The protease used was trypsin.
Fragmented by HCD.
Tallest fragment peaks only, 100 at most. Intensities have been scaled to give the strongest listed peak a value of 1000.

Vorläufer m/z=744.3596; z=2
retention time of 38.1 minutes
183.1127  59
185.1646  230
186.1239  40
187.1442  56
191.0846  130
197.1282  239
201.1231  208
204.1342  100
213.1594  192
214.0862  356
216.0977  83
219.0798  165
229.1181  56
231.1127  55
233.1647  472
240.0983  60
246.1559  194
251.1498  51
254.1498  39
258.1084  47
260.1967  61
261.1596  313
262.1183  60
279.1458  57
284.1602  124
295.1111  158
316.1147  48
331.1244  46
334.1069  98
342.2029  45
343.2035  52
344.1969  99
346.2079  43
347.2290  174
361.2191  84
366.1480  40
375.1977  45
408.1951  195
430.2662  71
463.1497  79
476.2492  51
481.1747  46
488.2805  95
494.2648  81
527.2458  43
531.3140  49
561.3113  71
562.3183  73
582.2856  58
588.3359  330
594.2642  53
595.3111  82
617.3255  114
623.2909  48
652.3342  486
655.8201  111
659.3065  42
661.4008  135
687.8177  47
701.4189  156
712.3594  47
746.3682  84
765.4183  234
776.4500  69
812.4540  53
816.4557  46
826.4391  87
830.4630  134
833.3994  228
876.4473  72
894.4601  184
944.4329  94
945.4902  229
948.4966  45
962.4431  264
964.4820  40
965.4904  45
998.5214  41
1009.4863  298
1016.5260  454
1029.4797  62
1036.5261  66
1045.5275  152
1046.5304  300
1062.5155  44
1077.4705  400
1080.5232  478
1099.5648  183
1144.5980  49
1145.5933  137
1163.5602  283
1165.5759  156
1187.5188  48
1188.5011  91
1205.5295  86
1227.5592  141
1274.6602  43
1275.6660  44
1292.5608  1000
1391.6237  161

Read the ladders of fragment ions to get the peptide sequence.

The precursor m/z of 744.3596 at charge 2+ translates to a neutral mass of 1486.705 Da.

Take water plus a proton (19.018) as the start and read the y series from the C-terminus:
y2 260.1967: +241.1789 = possibly K + L/I
y3 347.2290: +87.0323 = S
y4 494.2648: +147.0358 = M(+15.99)
y5 595.3111: +101.0463 = T
y6 652.3342: +57.0231 = G
y7 765.4183: +113.0841 = L/I
y8 894.4601: +129.0418 = E
y9 1009.4863: +115.0262 = D
y10 1080.5232: +71.0369 = A
y11 1227.5592: +147.0360 = M(+15.99)
The gap from the last y ion to the whole peptide (MH+) is 260.15, which corresponds to possibly F + L/I

Reading the b ions from the N-terminus, with a proton (1.007) as the start:
b2 261.1596: +260.1523 = possibly F + L/I
b3 408.1951: +147.0355 = M(+15.99)
b? 594.2642: +186.0691 = possibly W, or A + D, or E + G

Sequence with mass gaps: [260.1523]M(+15.99)ADELGTM(+15.99)S[241.1789]. Any L could be I.

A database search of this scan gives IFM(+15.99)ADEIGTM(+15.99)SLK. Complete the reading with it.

The gap of 260.1523 is IF, calculated 260.152.
The gap of 241.1789 is LK, calculated 241.179.
Total: 1486.705 Da calculated, 1486.705 Da from the precursor.

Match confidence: almost certain, 99%
Interpreted peaks:
233.1647  a2
260.1967  y2
261.1596  b2
316.1147  int(ADE)
334.1069  int(M(+15.99)AD)
344.1969  b3-64
347.2290  y3
366.1480  int(FM(+15.99)A)
408.1951  b3
430.2662  y4-64
463.1497  int(M(+15.99)ADE)
476.2492  y4-18
481.1747  int(FM(+15.99)AD)
494.2648  y4
531.3140  y5-64
588.3359  y6-64
594.2642  b5
595.3111  y5
652.3342  y6
655.8201  y12-64^2
659.3065  b6-64
687.8177  y12^2
701.4189  y7-64
712.3594  precursor-64^2
765.4183  y7
830.4630  y8-64
876.4473  y8-18
894.4601  y8
945.4902  y9-64
1009.4863  y9
1016.5260  y10-64
1062.5155  y10-18
1080.5232  y10
1163.5602  y11-64
1227.5592  y11